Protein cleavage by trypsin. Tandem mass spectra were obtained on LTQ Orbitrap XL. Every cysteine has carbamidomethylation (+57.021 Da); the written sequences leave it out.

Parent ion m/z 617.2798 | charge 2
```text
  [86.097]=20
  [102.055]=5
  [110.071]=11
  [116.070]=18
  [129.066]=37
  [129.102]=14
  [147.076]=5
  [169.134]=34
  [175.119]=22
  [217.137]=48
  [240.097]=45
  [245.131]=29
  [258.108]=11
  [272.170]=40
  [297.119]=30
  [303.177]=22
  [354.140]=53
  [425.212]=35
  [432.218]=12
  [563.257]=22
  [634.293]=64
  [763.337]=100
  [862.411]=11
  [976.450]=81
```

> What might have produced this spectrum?
* EQGGVEAMEQR [secure, 99%]

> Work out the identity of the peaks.
y6 763.337; y9 976.450; y5 634.293; b4-18 354.140; b2-18 240.097; b3-18 297.119; y4 563.257; y2 303.177; y1 175.119; y3 432.218; b2 258.108; y7 862.411; a1 102.055

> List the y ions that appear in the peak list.
y1, y2, y3, y4, y5, y6, y7 and y9.

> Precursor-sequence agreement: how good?
The calculated m/z is 617.2801, so the error is -0.4 ppm.

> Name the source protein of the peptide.
Phosphoserine aminotransferase (serC, Q88M07), residues 257 to 267.

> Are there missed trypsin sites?
Zero missed sites.